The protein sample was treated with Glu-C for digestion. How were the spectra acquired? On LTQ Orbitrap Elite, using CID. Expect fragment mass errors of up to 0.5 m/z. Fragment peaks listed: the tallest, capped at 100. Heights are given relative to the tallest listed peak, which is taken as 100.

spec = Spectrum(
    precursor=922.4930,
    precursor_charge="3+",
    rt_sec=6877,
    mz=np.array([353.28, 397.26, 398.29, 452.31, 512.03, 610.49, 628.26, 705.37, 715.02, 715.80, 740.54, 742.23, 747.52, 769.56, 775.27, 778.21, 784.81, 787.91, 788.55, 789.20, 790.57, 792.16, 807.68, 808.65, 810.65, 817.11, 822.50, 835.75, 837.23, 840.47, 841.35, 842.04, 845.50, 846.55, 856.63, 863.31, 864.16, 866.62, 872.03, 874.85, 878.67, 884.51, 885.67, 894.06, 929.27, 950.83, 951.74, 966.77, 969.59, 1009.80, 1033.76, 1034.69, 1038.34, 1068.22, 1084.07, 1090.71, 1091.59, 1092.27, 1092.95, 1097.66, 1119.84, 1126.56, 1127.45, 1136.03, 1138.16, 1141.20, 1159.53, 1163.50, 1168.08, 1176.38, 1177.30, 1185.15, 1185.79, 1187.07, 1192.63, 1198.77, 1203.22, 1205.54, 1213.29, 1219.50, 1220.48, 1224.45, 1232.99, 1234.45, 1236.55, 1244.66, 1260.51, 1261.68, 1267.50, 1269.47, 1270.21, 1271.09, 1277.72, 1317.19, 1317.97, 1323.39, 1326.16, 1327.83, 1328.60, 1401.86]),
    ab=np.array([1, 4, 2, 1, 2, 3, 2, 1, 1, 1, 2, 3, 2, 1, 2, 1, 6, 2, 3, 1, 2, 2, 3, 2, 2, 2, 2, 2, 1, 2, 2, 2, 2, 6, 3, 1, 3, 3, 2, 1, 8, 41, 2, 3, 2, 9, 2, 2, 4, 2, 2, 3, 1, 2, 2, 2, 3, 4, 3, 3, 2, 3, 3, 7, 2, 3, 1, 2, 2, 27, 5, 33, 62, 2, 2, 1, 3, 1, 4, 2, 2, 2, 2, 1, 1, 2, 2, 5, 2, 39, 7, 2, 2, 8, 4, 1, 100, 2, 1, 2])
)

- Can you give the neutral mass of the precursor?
  Multiplying (m/z − 1.00728) by 3 gives a neutral mass of 2764.457 Da.

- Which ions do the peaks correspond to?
  397.26 y4 | 610.49 b5-H2O | 856.63 b7 | 866.62 y8 | 884.51 b23 3+ or b15-H2O 2+ | 950.83 b16 2+ | 969.59 b8 | 1092.27 b18 2+ | 1097.66 b9 | 1176.38 b20-H2O 2+ | 1185.15 b20 2+ | 1269.47 b22 2+ | 1326.16 b23 2+

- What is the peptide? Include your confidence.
  ISKWILDIQYGKEPNNPWSVPALP
Posterior probability: 99%